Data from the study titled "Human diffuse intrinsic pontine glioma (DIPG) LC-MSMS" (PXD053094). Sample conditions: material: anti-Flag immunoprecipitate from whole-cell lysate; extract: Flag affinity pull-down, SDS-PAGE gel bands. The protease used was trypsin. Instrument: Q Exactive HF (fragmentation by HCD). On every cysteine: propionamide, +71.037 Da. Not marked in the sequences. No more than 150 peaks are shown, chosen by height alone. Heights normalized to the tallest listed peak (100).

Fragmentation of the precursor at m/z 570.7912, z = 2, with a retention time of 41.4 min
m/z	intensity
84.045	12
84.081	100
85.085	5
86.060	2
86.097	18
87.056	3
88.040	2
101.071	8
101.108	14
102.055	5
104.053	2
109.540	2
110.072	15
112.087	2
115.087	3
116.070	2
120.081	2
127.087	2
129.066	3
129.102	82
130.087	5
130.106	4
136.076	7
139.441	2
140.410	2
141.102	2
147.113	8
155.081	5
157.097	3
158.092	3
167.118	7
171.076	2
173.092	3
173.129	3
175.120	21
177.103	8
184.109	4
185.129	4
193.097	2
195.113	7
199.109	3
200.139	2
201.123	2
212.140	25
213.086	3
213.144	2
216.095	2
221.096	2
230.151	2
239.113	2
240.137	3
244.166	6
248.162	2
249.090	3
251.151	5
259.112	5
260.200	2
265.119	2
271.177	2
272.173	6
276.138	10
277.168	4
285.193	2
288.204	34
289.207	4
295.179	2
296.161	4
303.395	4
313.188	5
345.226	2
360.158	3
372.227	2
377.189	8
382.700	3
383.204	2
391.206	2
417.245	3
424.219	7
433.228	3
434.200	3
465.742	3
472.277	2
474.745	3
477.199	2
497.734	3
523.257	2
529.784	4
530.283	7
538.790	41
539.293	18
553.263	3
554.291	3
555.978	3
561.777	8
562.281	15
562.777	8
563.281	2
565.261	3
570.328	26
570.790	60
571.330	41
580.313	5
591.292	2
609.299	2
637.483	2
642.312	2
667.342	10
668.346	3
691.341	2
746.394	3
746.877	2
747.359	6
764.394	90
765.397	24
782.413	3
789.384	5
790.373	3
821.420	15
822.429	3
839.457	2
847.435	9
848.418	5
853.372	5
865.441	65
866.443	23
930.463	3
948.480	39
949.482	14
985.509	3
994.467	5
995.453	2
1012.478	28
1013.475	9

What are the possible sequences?
- KM(+15.99)TPSYEIR (very strong, 99%)

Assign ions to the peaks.
  175.120 y1
  288.204 y2
  417.245 y3
  580.313 y4
  667.342 y5
  764.394 y6
  382.700 y6^2
  865.441 y7
  433.228 y7^2
  1012.478 y8
  276.138 b2
  377.189 b3
  853.372 b7
  158.092 y1-NH3
  271.177 y2-NH3
  746.394 y6-H2O
  747.359 y6-NH3
  847.435 y7-H2O
  848.418 y7-NH3
  424.219 y7-H2O^2
  948.480 y8-CH4SO
  994.467 y8-H2O
  995.453 y8-NH3
  497.734 y8-H2O^2
  212.140 b2-CH4SO
  259.112 b2-NH3
  313.188 b3-CH4SO
  360.158 b3-NH3
  789.384 b7-CH4SO
  101.108 a1
  538.790 precursor-CH4SO^2
  561.777 precursor-H2O^2
  562.281 precursor-NH3^2
  570.790 precursor^2
  199.109 int. TP
  221.096 int. M(+15.99)T-CO
  249.090 int. M(+15.99)T
  477.199 int. PSYE
  84.045 E-H2O immonium
  84.081 K-NH3 immonium
  86.097 L/I immonium
  102.055 E immonium
  104.053 M immonium
  112.087 R-NH3 immonium
  136.076 Y immonium
  85.085 K-NH3 immonium 13C
  213.144 b2-CH4SO 13C
  289.207 y2 13C
  383.204 y6^2 13C
  539.293 precursor-CH4SO^2 13C
  668.346 y5 13C
  765.397 y6 13C
  866.443 y7 13C
  949.482 y8-CH4SO 13C
  1013.475 y8 13C

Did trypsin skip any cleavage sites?
1 found, after K1.

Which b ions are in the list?
b2, b3 and b7.

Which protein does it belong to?
ATP-dependent RNA helicase A (DHX9, Q08211), residues 16 to 24.